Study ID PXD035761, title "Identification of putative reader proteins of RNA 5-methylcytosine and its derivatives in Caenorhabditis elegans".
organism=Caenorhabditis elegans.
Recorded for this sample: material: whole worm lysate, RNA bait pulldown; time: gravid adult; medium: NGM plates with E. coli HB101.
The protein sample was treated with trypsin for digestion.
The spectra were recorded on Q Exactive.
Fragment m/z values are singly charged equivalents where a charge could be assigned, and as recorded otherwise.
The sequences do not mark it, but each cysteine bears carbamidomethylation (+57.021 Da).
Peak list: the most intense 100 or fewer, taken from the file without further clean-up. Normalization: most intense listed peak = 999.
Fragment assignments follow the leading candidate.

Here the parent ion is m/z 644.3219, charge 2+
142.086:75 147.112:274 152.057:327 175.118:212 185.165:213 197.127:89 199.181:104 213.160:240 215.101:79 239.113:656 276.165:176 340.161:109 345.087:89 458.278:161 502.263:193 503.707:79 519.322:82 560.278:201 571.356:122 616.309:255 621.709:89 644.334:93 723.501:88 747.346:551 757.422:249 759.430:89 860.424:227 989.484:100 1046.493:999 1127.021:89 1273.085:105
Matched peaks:
- y1, 175.12
- y2, 276.17
- y4, 502.26
- y5, 616.31
- y6, 747.35
- y7, 860.42
- y8, 989.48
- y9, 1046.49
Possible identities:
#1 GALGELMNPETR (0.99)
Modifications: none | Elemental formula: C53H90N16O19S | Calculated mass: 1286.6289 Da | Mass error: +0.3 ppm | Backbone bonds with an ion: 8 of 11 | Protein: Mitochondrial import inner membrane translocase subunit TIM23 (timm-23, Q9XVQ2) | Residues: 128-139 | Taxon: Caenorhabditis elegans | Measured neutral mass: 1286.629 Da | Residues the ladder does not order: G1-L3, P9-E10